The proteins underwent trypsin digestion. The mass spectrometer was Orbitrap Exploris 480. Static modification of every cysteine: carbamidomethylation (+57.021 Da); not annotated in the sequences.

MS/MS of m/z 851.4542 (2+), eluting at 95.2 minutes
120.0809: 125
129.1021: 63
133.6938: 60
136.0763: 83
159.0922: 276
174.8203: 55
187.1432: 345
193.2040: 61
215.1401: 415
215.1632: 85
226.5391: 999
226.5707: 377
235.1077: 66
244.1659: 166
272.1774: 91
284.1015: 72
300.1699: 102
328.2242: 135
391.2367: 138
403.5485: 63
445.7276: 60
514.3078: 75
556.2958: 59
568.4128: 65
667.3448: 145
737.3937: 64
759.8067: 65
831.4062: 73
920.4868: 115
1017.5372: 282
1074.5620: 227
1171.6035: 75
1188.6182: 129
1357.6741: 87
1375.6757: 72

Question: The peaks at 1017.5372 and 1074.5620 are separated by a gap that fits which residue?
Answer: Taking the difference yields 57.0248, in agreement with glycine (G), residue mass 57.0215.

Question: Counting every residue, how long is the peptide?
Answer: Peptide length = 15 residues.

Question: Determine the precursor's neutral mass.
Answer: Neutral mass: 1700.894 Da; formula: (m/z − 1.00728) × 2.

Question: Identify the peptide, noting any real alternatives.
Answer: TILWNGPPGVFEFPK
Est. probability: 0.99

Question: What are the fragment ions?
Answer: b2 at 215.1401, a2 at 187.1432, y9 at 1017.5372, immonium W at 159.0922, y10 at 1074.5620, y2 at 244.1659, y5 at 667.3448, y3 at 391.2367, b3 at 328.2242, y11 at 1188.6182, immonium F at 120.0809, y8 at 920.4868, LW internal at 300.1699, LW-28 internal at 272.1774, y12-17 at 1357.6741, b4 at 514.3078, y1-18 at 129.1021

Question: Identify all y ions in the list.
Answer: y2, y3, y5, y8, y9, y10 and y11.

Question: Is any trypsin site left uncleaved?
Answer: Zero missed sites.